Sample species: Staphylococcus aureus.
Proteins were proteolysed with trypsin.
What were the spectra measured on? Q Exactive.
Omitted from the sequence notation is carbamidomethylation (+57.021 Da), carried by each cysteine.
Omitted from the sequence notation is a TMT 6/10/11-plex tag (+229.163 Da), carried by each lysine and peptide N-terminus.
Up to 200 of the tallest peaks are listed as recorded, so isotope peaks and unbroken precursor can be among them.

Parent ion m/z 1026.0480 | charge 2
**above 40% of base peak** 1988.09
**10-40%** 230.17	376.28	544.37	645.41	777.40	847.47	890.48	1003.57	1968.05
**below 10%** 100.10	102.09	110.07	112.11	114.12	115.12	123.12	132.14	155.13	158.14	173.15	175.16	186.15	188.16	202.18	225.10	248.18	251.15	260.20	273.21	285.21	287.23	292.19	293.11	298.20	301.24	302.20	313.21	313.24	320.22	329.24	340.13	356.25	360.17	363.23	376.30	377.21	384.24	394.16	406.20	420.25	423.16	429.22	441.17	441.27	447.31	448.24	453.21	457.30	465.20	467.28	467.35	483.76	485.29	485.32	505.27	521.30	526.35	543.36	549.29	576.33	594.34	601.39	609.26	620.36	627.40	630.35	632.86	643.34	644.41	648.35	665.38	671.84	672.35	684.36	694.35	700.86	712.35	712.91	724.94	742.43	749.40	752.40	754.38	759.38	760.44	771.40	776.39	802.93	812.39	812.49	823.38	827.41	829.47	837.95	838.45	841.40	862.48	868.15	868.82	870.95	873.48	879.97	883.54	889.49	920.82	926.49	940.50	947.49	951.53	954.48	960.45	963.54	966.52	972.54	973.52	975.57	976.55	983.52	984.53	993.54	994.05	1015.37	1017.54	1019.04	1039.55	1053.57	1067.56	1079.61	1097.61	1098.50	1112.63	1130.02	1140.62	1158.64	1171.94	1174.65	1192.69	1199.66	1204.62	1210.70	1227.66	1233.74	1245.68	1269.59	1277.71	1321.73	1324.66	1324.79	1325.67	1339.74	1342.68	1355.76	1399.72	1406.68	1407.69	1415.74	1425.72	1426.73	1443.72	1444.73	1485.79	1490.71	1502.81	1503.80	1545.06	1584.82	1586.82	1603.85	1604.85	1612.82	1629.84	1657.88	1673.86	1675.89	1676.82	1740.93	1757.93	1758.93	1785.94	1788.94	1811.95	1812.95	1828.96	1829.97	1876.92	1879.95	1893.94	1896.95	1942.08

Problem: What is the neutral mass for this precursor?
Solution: (m/z − 1.00728) × 2 = 2050.081 Da.

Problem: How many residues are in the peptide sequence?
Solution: Number of residues: 14.

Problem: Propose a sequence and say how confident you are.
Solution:
#1 M[Oxidation]ATYEILHSDTPAK - 0.99

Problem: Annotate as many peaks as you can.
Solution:
imm(H): 110.07
whole tag: 230.17
internal HSD: 340.13
y1: 376.28
b1: 377.21
b2-CH4SO: 384.24
internal TYE: 394.16
internal YEI: 406.20
a2: 420.25
internal HSDT: 441.17
y2: 447.31
b2: 448.24
internal LHSD: 453.21
internal ATYE: 465.20
y7-H2O++: 483.76
b3-CH4SO: 485.29
a3: 521.30
y3-H2O: 526.35
y3: 544.37
b3: 549.29
y4-H2O: 627.40
y4: 645.41
b4-CH4SO: 648.35
a4: 684.36
b4-H2O: 694.35
b4: 712.35
y5-H2O: 742.43
y5: 760.44
b5-CH4SO: 777.40
b5-H2O: 823.38
y13++: 837.95
b5: 841.40
y6: 847.47
b6-CH4SO: 890.48
a6: 926.49
b6: 954.48
y7-H2O: 966.52
y7: 984.53
precursor-CH4SO++: 994.05
b7-CH4SO: 1003.57
precursor-NH3++: 1017.54
b7: 1067.56
y8-H2O: 1079.61
y8: 1097.61
b8-CH4SO: 1140.62
y9-H2O: 1192.69
b8: 1204.62
y9: 1210.70
b9-CH4SO: 1227.66
y10-H2O: 1321.73
y10: 1339.74
b10-CH4SO: 1342.68
b10: 1406.68
y11-NH3: 1485.79
y11: 1502.81
y12-NH3: 1586.82
y12: 1603.85

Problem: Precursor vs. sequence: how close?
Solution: Calculated m/z: 1026.0478; error: +0.2 ppm.

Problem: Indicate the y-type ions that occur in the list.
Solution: y1, y2, y3, y4, y5, y6, y7, y8, y9, y10, y11, y12 and y13.

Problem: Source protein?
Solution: Transcription antitermination protein NusB (nusB, P65577), residues 85 to 98.